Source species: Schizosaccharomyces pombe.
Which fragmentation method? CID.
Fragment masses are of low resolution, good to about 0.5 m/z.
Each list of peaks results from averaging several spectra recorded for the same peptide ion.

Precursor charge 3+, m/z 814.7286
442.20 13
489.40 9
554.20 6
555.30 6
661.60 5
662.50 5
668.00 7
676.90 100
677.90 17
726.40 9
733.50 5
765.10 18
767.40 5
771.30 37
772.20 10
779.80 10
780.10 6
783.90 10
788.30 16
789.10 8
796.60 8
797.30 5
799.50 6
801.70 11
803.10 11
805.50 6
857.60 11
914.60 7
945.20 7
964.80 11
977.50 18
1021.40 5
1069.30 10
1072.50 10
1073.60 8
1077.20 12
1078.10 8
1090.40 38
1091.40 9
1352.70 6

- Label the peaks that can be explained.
  y(4) at 554.20, y(6) at 767.40, y(8) at 977.50, y(8)^2 at 489.40, y(11) at 1352.70, y(11)^2 at 676.90, y(12)^2 at 726.40, y(13)^2 at 783.90, y(14)^2 at 857.60, y(15)^2 at 914.60, y(16)^2 at 964.80, y(17)^2 at 1021.40, b(10) at 1090.40, b(13)^2 at 733.50, b(17)^2 at 945.20, y(11)-18^2 at 668.00, y(18)-18^2 at 1069.30, b(10)-18 at 1072.50, b(10)-18 isotope at 1073.60, b(10) isotope at 1091.40

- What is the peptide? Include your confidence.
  {"AESLLTNFDVPDYPLNVYDEK": "99%"}

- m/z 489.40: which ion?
  The peak at m/z 489.40 belongs to y(8)^2, i.e. the last 8 residues (PLNVYDEK), charge 2+.

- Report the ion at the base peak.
  The m/z 676.90 peak is y(11)^2, meaning the last 11 residues (PDYPLNVYDEK), charge 2+.

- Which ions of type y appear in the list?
  y4, y6, y8, y11, y12, y13, y14, y15, y16 and y17.

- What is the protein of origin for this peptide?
  Heat shock protein 70 homolog lhs1 (SPAC1F5.06, Q10061), residues 691 to 711.